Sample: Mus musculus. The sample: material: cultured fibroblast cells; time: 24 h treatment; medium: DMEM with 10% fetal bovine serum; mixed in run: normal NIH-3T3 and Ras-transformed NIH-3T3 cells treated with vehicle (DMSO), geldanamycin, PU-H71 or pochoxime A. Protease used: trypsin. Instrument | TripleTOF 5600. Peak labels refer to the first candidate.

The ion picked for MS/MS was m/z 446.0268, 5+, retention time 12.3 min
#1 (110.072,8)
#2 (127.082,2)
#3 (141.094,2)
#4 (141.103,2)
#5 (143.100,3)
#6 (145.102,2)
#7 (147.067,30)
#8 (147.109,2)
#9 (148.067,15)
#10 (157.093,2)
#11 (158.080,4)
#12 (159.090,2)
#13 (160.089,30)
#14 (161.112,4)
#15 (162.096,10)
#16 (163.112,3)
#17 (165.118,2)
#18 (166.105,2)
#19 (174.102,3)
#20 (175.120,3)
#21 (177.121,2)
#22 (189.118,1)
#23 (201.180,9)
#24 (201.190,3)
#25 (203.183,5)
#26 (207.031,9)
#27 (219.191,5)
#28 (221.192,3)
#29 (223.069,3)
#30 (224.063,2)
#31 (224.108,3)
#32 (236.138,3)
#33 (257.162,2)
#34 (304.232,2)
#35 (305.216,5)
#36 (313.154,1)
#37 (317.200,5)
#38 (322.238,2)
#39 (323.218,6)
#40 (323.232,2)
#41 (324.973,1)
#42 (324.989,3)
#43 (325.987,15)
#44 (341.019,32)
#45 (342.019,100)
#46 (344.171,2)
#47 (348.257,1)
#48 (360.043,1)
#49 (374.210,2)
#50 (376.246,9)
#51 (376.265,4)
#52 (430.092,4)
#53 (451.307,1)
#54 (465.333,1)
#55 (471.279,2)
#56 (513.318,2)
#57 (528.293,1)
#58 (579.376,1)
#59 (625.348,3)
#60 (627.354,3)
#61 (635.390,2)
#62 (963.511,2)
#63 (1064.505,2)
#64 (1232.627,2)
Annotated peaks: 175.120 (y1 +R), 236.138 (y5++), 528.293 (y6 +G), 625.348 (y7 +P), 1232.627 (b10), 305.216 (cleaved tag)
Candidate peptides: {"[iTRAQ8plex]-SGDRGETGPAGPSGAPGPAGAR": 0.90}
PTMs: an iTRAQ 8-plex tag on the N-terminus; Molecular formula: C84[13C]7H148N31[15N]O33; Monoisotopic mass: 2225.1092 Da; Explained intensity: 4%; Cleavages seen: 5 of 21; Neutral mass: 2225.098 Da; Order taken from the database: S1-A10, G11-A15, P18-A21